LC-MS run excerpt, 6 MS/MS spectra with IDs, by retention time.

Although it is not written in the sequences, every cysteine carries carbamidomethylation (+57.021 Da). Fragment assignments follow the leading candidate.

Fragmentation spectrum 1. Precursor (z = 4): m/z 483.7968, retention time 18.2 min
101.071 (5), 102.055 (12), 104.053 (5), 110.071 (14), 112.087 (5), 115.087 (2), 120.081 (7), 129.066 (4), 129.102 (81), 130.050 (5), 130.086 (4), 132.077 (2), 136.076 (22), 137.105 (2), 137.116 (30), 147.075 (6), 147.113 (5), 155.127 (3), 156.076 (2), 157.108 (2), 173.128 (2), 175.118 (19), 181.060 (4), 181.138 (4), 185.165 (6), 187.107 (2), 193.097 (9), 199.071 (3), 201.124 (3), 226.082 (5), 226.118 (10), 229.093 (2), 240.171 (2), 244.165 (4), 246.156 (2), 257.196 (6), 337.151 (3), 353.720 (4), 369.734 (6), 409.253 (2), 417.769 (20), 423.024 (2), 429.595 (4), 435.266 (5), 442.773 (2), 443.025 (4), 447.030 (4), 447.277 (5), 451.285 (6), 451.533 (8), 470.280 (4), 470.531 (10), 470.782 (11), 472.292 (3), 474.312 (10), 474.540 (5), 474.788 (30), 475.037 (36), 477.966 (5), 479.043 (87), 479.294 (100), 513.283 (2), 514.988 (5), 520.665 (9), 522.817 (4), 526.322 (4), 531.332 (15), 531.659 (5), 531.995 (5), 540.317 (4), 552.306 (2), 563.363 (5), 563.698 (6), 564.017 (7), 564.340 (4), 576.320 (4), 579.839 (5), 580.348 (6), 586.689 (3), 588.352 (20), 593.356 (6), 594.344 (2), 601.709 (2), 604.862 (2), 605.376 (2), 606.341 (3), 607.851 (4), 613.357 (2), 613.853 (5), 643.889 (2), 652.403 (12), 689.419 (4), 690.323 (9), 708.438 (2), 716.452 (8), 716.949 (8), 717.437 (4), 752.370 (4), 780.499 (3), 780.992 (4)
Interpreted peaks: 175.118 [y1]; 593.356 [y4]; 353.720 [y5^2]; 417.769 [y6^2]; 474.312 [y7^2]; 531.332 [y8^2]; 588.352 [y9^2]; 652.403 [y10^2]; 435.266 [y10^3]; 716.452 [y11^2]; 477.966 [y11^3]; 780.499 [y12^2]; 520.665 [y12^3]; 563.363 [y13^3]; 451.285 [y14^4]; 409.253 [b10^3]; 157.108 [y1-H2O]; 576.320 [y4-NH3]; 689.419 [y5-NH3]; 522.817 [y8-NH3^2]; 579.839 [y9-NH3^2]; 643.889 [y10-NH3^2]; 226.082 [b2-H2O]; 369.734 [b6-H2O^2]; 540.317 [b9-H2O^2]; 604.862 [b10-NH3^2]; 102.055 [a1]; 479.043 [prec-H2O^4]; 479.294 [prec-NH3^4]; 229.093 [internal NN]; 257.196 [internal KK]; 112.087 [R-NH3 immonium]; 136.076 [Y immonium]; 451.533 [y14^4 M+1]; 563.698 [y13^3 M+1]; 716.949 [y11^2 M+1]
What it could be:
1. ENKKKKNNIKLYVRR selected as M+1 (prob. 90%)
Monoisotopic mass: 1930.1588 Da
Cleavages seen: 12 of 14
Residues the ladder does not order: Y12-R14

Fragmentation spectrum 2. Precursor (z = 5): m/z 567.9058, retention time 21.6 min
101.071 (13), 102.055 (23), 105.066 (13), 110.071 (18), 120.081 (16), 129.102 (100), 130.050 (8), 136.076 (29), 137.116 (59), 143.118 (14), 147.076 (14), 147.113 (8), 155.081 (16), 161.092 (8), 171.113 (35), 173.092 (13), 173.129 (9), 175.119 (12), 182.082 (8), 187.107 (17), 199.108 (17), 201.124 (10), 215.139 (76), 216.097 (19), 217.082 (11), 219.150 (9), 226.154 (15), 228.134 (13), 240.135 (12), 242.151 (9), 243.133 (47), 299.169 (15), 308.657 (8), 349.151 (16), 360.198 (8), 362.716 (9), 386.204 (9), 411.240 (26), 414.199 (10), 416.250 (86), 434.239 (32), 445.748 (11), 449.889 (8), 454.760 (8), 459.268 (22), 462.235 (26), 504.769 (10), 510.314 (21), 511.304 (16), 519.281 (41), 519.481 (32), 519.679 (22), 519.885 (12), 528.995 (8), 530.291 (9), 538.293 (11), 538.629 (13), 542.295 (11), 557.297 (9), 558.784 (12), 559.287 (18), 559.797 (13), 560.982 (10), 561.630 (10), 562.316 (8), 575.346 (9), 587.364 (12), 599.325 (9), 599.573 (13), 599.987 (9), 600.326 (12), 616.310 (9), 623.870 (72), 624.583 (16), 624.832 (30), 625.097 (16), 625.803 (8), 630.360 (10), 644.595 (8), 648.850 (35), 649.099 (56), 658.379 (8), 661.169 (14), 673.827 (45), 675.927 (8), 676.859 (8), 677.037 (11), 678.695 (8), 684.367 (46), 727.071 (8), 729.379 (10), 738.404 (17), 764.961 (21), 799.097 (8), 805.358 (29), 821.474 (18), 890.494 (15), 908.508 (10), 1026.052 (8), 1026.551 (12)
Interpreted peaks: 175.119 [y1]; 360.198 [y3]; 459.268 [y4]; 587.364 [y5]; 362.716 [y6^2]; 821.474 [y7]; 411.240 [y7^2]; 908.508 [y8]; 454.760 [y8^2]; 511.304 [y9^2]; 575.346 [y10^2]; 623.870 [y11^2]; 416.250 [y11^3]; 738.404 [y14^2]; 538.293 [y15^3]; 557.297 [y16^3]; 599.987 [y18^3]; 1026.052 [y21^2]; 684.367 [y21^3]; 727.071 [y22^3]; 243.133 [b2]; 519.281 [b10^2]; 890.494 [y8-H2O]; 445.748 [y8-H2O^2]; 215.139 [a2]; 228.134 [internal VGA]; 414.199 [internal PTSQ]; 542.295 [internal PTSQK]; 101.071 [Q immonium]; 102.055 [E immonium]; 110.071 [H immonium]; 538.629 [y15^3 M+1]; 600.326 [y18^3 M+1]; 1026.551 [y21^2 M+1]
What it could be:
1. LEPTSQKPGVGAGHGGDPKLSPHKVQGR selected as M+1 (prob. 90%)
Monoisotopic mass: 2833.4947 Da
Cleavages seen: 17 of 27
Residues the ladder does not order: L1-E2, P3-Q6, P8-V10, G11-A12, G15-D17, Q26-G27

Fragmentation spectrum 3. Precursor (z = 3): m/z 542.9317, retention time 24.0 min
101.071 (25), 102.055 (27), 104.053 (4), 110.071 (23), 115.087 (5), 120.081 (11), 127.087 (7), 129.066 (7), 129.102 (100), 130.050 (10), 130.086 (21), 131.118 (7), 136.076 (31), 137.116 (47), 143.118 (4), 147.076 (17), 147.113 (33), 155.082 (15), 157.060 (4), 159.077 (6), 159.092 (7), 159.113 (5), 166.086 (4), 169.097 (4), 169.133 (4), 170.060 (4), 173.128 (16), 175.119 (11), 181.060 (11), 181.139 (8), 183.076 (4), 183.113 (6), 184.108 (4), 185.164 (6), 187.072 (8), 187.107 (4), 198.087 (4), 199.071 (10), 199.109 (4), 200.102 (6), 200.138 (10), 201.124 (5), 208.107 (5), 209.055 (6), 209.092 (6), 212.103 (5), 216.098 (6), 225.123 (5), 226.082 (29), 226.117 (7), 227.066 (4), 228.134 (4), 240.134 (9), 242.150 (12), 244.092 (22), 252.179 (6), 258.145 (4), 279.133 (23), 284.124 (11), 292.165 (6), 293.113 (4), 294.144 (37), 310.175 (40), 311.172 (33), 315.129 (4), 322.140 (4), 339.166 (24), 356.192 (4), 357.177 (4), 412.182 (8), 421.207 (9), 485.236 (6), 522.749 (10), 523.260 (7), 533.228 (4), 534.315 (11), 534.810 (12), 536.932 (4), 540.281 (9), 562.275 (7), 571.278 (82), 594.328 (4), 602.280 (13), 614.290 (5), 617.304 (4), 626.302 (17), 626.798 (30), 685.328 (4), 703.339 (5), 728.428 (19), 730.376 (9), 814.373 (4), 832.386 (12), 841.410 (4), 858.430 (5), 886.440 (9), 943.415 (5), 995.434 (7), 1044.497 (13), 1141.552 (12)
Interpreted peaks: 147.113 [y1]; 310.175 [y2]; 602.280 [y4]; 730.376 [y5]; 858.430 [y6]; 1044.497 [y8]; 522.749 [y8^2]; 1141.552 [y9]; 571.278 [y9^2]; 244.092 [b2]; 357.177 [b3]; 485.236 [b4]; 129.102 [y1-H2O]; 130.086 [y1-NH3]; 292.165 [y2-H2O]; 147.076 [y2-NH3^2]; 421.207 [y3-H2O]; 841.410 [y6-NH3]; 562.275 [y9-H2O^2]; 626.302 [y10-H2O^2]; 626.798 [y10-NH3^2]; 226.082 [b2-H2O]; 227.066 [b2-NH3]; 339.166 [b3-H2O]; 102.055 [a1]; 216.098 [a2]; 284.124 [internal PGE]; 315.129 [internal GEQ]; 356.192 [internal NIQ]; 412.182 [internal QPGE]; 703.339 [internal PGEQKY]; 101.071 [Q immonium]; 136.076 [Y immonium]
What it could be:
1. ENIQPGEQKYEYK selected as M+1 (prob. 90%)
Monoisotopic mass: 1624.7733 Da
Cleavages seen: 9 of 12
Residues the ladder does not order: E1-N2, G6-E7, Y10-E11

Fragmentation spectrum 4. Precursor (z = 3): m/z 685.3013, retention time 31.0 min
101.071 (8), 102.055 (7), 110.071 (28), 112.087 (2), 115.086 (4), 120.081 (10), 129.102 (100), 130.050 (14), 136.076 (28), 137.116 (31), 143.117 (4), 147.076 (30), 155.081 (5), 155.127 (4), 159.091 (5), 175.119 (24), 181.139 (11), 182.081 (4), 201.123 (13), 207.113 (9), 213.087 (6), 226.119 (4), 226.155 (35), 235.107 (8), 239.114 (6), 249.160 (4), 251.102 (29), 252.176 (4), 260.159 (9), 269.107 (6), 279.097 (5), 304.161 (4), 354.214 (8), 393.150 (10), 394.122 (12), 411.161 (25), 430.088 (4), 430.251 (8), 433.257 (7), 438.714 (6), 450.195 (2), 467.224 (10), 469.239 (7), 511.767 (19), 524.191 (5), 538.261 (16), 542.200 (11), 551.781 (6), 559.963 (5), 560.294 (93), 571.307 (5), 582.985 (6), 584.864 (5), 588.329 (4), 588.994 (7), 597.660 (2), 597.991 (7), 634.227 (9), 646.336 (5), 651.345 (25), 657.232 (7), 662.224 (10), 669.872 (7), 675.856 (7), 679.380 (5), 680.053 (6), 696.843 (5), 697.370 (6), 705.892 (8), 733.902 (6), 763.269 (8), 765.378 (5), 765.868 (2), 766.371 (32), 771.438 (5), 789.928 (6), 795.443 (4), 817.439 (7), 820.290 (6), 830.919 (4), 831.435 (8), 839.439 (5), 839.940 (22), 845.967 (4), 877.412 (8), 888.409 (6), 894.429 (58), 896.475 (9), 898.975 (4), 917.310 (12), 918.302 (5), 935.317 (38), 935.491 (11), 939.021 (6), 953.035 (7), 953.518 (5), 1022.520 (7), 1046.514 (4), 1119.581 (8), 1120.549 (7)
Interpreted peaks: 175.119 [y1]; 304.161 [y2]; 467.224 [y3]; 538.261 [y4]; 651.345 [y5]; 766.371 [y6]; 894.429 [y7]; 1022.520 [y8]; 511.767 [y8^2]; 1119.581 [y9]; 560.294 [y9^2]; 696.843 [y12^2]; 765.378 [y13^2]; 888.409 [y15^2]; 279.097 [b2]; 394.122 [b3]; 662.224 [b5]; 763.269 [b6]; 820.290 [b7]; 935.317 [b8]; 450.195 [y3-NH3]; 877.412 [y7-NH3]; 438.714 [y7-H2O^2]; 551.781 [y9-NH3^2]; 917.310 [b8-H2O]; 251.102 [a2]; 634.227 [a5]; 207.113 [internal AY-CO]; 213.087 [internal DP]; 226.155 [internal PK]; 235.107 [internal AY]; 239.114 [internal HT]; 269.107 [internal MH]; 354.214 [internal PKQ]; 411.161 [internal HTGD]; 469.239 [internal DPKQ]; 101.071 [Q immonium]; 102.055 [E immonium]; 110.071 [H immonium]; 112.087 [R-NH3 immonium]; 136.076 [Y immonium]
What it could be:
1. DYDMHTGDPKQDLAYER (prob. 99%)
Monoisotopic mass: 2052.8847 Da
Error: -1.3 ppm
Cleavages seen: 15 of 16
Residues the ladder does not order: D1-Y2

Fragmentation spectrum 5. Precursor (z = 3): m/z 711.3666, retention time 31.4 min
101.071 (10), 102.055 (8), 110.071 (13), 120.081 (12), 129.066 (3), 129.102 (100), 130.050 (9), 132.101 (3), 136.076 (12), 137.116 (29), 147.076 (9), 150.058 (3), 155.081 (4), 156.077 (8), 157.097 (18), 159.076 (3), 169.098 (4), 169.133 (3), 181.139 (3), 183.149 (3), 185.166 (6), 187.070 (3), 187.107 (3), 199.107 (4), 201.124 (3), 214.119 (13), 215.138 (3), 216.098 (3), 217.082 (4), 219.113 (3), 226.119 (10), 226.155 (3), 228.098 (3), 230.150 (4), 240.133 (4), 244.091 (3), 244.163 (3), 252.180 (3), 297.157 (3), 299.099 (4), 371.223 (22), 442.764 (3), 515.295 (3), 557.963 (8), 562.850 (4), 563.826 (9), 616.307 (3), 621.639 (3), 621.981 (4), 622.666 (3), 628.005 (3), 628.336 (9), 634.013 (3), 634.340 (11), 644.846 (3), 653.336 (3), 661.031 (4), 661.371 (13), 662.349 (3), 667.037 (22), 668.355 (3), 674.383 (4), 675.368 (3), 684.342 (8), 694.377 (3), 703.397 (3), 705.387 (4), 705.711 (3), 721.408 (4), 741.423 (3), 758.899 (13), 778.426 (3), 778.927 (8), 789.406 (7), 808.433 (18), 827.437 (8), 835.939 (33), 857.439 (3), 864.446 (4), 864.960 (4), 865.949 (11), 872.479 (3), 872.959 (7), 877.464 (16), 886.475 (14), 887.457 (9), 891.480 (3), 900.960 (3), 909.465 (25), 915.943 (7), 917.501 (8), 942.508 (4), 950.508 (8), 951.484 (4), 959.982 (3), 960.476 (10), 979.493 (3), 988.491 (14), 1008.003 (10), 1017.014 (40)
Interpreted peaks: 132.101 [y1]; 674.383 [y6]; 789.406 [y7]; 917.501 [y8]; 644.846 [y11^2]; 694.377 [y12^2]; 758.899 [y13^2]; 808.433 [y14^2]; 865.949 [y15^2]; 909.465 [y16^2]; 959.982 [y17^2]; 988.491 [y18^2]; 1017.014 [y19^2]; 157.097 [b2]; 214.119 [b3]; 857.439 [b16^2]; 900.960 [y16-NH3^2]; 951.484 [y17-NH3^2]; 979.493 [y18-H2O^2]; 1008.003 [y19-H2O^2]; 297.157 [b4-H2O]; 129.102 [a2]; 216.098 [internal GGT]; 102.055 [E immonium]
What it could be:
1. VGGTSDVEVNEKKDRVTDAL (prob. 99%)
Monoisotopic mass: 2131.0757 Da
Error: +1.1 ppm
Cleavages seen: 14 of 19
Residues the ladder does not order: N10-K12, R15-V16, T17-A19

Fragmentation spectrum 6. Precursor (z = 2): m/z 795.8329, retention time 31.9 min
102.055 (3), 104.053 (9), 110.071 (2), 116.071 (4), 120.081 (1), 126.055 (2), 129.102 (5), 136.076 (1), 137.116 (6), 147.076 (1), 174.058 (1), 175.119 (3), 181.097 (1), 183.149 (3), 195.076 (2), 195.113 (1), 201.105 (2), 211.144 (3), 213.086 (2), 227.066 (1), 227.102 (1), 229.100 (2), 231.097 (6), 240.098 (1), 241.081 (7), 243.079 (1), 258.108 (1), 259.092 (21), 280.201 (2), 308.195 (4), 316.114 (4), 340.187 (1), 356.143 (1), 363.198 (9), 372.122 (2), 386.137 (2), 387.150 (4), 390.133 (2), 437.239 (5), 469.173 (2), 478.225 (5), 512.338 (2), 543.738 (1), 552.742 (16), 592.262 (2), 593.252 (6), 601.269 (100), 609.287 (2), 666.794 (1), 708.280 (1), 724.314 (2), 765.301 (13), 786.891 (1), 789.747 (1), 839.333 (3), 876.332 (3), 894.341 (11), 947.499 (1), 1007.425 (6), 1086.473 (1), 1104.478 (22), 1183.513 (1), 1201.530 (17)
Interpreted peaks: 175.119 [y1]; 363.198 [y3]; 478.225 [y4]; 593.252 [y5]; 708.280 [y6]; 765.301 [y7]; 894.341 [y8]; 1007.425 [y9]; 1104.478 [y10]; 552.742 [y10^2]; 1201.530 [y11]; 601.269 [y11^2]; 666.794 [y12^2]; 259.092 [b2]; 390.133 [b3]; 876.332 [y8-H2O]; 1086.473 [y10-H2O]; 543.738 [y10-H2O^2]; 1183.513 [y11-H2O]; 592.262 [y11-H2O^2]; 241.081 [b2-H2O]; 372.122 [b3-H2O]; 469.173 [b4-H2O]; 102.055 [a1]; 231.097 [a2]; 183.149 [internal PL-CO]; 195.113 [internal PP]; 201.105 [internal MP-CO]; 211.144 [internal PL]; 229.100 [internal MP]; 308.195 [internal PPL]; 340.187 [internal PLE]; 437.239 [internal PPLE]; 609.287 [internal PPLEGD]; 104.053 [M immonium]
What it could be:
1. EEMPPLEGDDDTSR (prob. 99%)
Monoisotopic mass: 1589.6515 Da
Error: -0.2 ppm
Cleavages seen: 11 of 13
Residues the ladder does not order: T12-S13

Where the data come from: Derived from Homo sapiens. Conditions of this sample: material: cell lysate; method: SILAC, Q Exactive; silac pair: MCF-10A vs MCF-7. The peptide ions were fragmented by HCD.